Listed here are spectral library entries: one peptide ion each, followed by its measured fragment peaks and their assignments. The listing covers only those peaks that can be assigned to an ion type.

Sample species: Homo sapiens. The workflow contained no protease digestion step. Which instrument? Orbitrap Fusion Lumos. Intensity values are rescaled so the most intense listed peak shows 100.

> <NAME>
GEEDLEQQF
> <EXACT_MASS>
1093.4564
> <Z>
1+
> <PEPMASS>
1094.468
"Mass","Rel. Int.","ion"
"101.071","9","imm Q"
"102.055","18","imm E"
"120.081","17","imm F"
"159.076","30","a2"
"166.086","41","y1"
"187.071","100","b2"
"276.134","47","y2-H2O"
"294.144","31","y2"
"316.113","44","b3"
"340.149","21","int EDL-H2O"
"356.107","23","int EED-H2O"
"358.160","29","int EDL"
"371.192","13","int LEQ"
"374.118","19","int EED"
"404.192","76","y3-H2O"
"413.129","38","b4-H2O"
"422.203","9","y3"
"431.140","73","b4"
"486.219","10","int DLEQ"
"487.203","12","int EEDL"
"516.231","45","a5"
"526.213","20","b5-H2O"
"544.224","39","b5"
"655.256","13","b6-H2O"
"673.269","26","b6"
"783.313","7","b7-H2O"
"801.324","14","b7"
Reliability: very strong, 99%

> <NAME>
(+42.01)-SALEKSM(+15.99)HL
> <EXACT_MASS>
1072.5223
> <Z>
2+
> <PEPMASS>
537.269
"Mass","Rel. Int.","ion"
"102.055","1","a1"
"110.071","11","imm H"
"132.102","3","y1"
"183.076","15","b2-H2O"
"201.087","7","b2"
"269.160","8","y2"
"286.176","9","a3"
"314.170","9","b3"
"371.680","3","y6-H2O^2"
"380.684","2","y6^2"
"405.229","3","y7-CH4SO^2"
"437.227","6","y7^2"
"439.232","2","y4-CH4SO"
"443.211","3","b4"
"471.720","10","b8^2"
"503.228","8","y4"
"528.263","7","precursor-H2O^2"
"567.323","8","y5-CH4SO"
"631.322","13","y5"
"640.331","3","b6-H2O"
"696.366","13","y6-CH4SO"
"742.354","5","y6-H2O"
"760.366","29","y6"
"805.375","9","b7"
"809.452","4","y7-CH4SO"
"873.450","8","y7"
"880.485","14","y8-CH4SO"
"944.486","16","y8"
"1073.525","100","precursor"
Reliability: very strong, 99%

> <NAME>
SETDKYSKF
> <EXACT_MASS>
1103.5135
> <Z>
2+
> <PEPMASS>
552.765
"Mass","Rel. Int.","ion"
"120.081","5","imm F"
"166.086","6","y1"
"189.087","20","a2"
"217.081","19","b2"
"294.180","2","y2"
"318.127","2","b3"
"345.175","1","int TDK"
"379.196","2","int KYS"
"381.211","3","y3"
"433.154","1","b4"
"461.217","4","b8-H2O^2"
"470.220","1","b8^2"
"507.289","3","int KYSK"
"508.237","4","int TDKY"
"543.244","3","b5-H2O"
"544.255","1","precursor-NH3^2"
"672.368","5","y5"
"706.300","3","b6-H2O"
"724.308","5","b6"
"787.393","7","y6"
"793.333","4","b7-H2O"
"811.345","8","b7"
"870.435","7","y7-H2O"
"888.444","45","y7"
"939.437","4","b8"
"1104.514","100","precursor"
Reliability: very strong, 99%